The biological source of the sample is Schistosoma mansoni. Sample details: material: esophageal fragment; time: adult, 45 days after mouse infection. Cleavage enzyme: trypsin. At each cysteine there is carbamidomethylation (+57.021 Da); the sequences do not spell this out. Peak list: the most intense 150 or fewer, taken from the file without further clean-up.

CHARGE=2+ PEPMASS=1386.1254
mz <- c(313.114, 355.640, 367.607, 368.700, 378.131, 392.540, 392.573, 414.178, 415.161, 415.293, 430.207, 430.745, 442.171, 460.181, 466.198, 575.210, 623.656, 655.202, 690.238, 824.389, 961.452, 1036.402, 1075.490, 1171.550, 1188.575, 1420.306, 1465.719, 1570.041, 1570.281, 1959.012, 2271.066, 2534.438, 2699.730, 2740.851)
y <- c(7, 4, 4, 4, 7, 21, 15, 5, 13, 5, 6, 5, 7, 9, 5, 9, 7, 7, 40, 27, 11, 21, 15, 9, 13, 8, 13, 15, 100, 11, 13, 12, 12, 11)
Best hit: (pyro)-QNSFDDFQAAAEYLLNHGYTNNQK
How sure: 0.90
Molecular formula: C122H171N33O42
Theoretical neutral mass: 2770.2259 Da
Mass error: +3.7 ppm
Matched intensity: 37%
Bonds covered: 9 of 23
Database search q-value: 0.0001
Protein: Prolyl endopeptidase (W8GKU3)
Taxon: Schistosoma mansoni
Measured neutral mass: 2770.236 Da
Peaks accounted for:
690.238  b6
824.389  y7
1036.402  b9
1075.490  y9
1188.575  y10
961.452  y8
460.181  b4
575.210  b5
1171.550  y10-NH3
313.114  b3
442.171  b4-H2O
378.131  internal FDD